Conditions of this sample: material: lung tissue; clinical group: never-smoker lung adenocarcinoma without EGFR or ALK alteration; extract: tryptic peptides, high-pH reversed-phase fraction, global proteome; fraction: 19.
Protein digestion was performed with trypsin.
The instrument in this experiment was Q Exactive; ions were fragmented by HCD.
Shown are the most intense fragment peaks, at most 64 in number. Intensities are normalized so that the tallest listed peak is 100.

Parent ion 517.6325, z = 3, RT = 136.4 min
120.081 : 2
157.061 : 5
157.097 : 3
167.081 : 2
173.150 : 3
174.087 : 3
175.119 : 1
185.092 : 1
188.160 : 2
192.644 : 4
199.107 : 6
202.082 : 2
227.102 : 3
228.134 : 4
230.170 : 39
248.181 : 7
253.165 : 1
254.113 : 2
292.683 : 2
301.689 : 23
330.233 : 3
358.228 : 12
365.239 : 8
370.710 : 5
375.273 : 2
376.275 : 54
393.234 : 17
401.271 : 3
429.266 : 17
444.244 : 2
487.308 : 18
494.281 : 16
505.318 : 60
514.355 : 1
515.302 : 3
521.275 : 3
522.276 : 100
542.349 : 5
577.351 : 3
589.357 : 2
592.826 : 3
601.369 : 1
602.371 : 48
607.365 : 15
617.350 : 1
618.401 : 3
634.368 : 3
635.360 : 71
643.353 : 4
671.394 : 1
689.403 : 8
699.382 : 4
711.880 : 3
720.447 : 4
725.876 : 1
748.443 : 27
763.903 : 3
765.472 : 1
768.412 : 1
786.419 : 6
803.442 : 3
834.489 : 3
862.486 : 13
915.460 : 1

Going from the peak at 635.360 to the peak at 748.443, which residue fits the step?
With a residue mass of 113.084, leucine or isoleucine (L/I) matches the gap of 113.083.

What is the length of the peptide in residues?
Peptide length = 9 residues.

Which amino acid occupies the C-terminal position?
Residue: lysine (K).

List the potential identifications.
[TMT6plex]-YEILNSPEK[TMT6plex] - very strong, 99%

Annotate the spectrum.
157.097 (int SP-28), 167.081 (int SP-18), 174.087 (int NS-28), 185.092 (int SP), 199.107 (int PE-28), 202.082 (int NS), 227.102 (int PE), 228.134 (int LN), 230.170 (tag ion), 253.165 (y2^2), 292.683 (y3-18^2), 301.689 (y3^2), 365.239 (a1), 376.275 (y1), 393.234 (b1), 487.308 (y2-18), 494.281 (a2), 505.318 (y2), 522.276 (b2), 602.371 (y3), 607.365 (a3), 617.350 (b3-18), 635.360 (b3), 671.394 (y4-18), 689.403 (y4), 720.447 (a4), 748.443 (b4), 786.419 (y5-17), 803.442 (y5), 834.489 (a5), 862.486 (b5)